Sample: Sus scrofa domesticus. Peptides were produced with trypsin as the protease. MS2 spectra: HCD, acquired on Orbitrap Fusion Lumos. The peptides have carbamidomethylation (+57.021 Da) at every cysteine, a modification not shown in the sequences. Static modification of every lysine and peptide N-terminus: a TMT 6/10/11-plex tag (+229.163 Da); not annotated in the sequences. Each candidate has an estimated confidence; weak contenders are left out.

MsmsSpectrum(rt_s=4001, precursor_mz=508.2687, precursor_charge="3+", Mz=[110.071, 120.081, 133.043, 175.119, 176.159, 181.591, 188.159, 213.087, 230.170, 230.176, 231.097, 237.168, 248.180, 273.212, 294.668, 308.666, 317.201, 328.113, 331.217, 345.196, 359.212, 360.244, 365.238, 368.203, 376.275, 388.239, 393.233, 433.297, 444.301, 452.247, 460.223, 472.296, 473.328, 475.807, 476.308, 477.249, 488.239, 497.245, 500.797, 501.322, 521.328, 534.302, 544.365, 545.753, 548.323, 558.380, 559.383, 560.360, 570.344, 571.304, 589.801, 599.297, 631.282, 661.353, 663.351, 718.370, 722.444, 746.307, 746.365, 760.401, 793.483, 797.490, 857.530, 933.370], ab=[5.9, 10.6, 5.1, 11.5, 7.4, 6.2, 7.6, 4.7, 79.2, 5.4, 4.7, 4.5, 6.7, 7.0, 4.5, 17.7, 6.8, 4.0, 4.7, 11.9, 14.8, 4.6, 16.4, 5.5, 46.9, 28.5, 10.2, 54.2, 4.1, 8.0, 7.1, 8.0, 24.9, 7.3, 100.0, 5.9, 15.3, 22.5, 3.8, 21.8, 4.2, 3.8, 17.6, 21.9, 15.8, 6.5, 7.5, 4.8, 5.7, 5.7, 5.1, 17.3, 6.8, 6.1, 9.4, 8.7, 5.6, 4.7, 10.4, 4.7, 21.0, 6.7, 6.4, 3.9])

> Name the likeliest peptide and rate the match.
DDRFPDN[Deamidated]GK
Estimated probability: 0.99

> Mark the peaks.
y1+ (376.275), y2+ (433.297), y3+ (548.323), y4+ (663.351), y5+ (760.401), y8++ (589.801), b1+ (345.196), b2+ (460.223), b3++ (308.666), b6++ (488.239), b7++ (545.753), b3-NH3+ (599.297), b4-NH3+ (746.365), a1+ (317.201), internal PDN[Deamidated] (328.113), imm. F (120.081), intact tag (230.170)

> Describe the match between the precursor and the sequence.
Against the calculated m/z of 508.2682, the error is +0.9 ppm.

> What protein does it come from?
Tensin 3 (TNS3, A0A8D1MMD2), residues 285 to 293; the same sequence is also encoded elsewhere (other genes: 13).

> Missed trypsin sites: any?
Yes, 1: after R3.

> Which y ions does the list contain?
y1, y2, y3, y4, y5 and y8.